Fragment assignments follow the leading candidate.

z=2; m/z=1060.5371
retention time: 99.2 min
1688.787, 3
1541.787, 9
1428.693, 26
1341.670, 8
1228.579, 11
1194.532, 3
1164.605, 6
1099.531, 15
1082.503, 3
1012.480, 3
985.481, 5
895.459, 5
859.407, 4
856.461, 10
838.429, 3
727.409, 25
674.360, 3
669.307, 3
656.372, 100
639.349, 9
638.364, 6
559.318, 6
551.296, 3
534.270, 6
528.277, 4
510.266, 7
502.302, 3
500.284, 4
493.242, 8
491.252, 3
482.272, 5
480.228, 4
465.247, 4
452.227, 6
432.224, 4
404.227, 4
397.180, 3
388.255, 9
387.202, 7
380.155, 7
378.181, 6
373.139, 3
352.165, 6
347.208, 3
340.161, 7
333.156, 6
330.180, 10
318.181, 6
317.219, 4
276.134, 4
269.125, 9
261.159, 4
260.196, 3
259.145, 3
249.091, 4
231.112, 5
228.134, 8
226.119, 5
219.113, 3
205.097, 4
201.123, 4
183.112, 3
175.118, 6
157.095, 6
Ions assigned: 260.196 (y_2 +LK), 317.219 (y_3 +G), 388.255 (y_4 +A), 502.302 (y_5 +N), 559.318 (y_6 +G), 656.372 (y_7 +P), 727.409 (y_8 +A), 856.461 (y_9 +E), 985.481 (y_10 +E), 493.242 (y_10 2+), 1099.531 (y_11 +N), 1228.579 (y_12 +E), 1341.670 (y_13 +L), 1428.693 (y_14 +S), 1541.787 (y_15 +L), 157.095 (b_2 +VG), 228.134 (b_3 +A), 432.224 (b_5 +FG), 639.349 (y_7-NH3), 838.429 (y_9-H2O), 1082.503 (y_11-NH3), 674.360 (b_7-H2O), 404.227 (a_5), 183.112 (internal-LS-H2O), 201.123 (internal-LS), 205.097 (internal-FG), 219.113 (internal-AF), 226.119 (internal-APG), 261.159 (internal-FL), 269.125 (internal-PGN), 276.134 (internal-GAF), 318.181 (internal-GFL), 333.156 (internal-GAFG), 340.161 (internal-APGN), 352.165 (internal-FGF), 397.180 (internal-PGNAG), 465.247 (internal-FGFL), 510.266 (internal-PGNAGL)
Candidate: VGAFGFLSLENEEAPGNAGLK
Conf.: secure, 99%
Mods: none; Molecular formula: C95H146N24O31; Monoisotopic mass: 2119.0586 Da; Matched intensity: 75%; Backbone bonds with an ion: 17 of 20; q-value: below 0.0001; Neutral mass: 2119.060 Da; Stretches of unproven order: V1-G2, F4-G5, L20-K21

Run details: Experimental condition: organism: Cuerna striata; material: spermatostyles (pooled from several males); extract: SDS-PAGE gel slice, in-gel tryptic digest; fraction: gel slice 3. The peptides come from proteins digested with trypsin. Spectra were acquired on Orbitrap Fusion Lumos.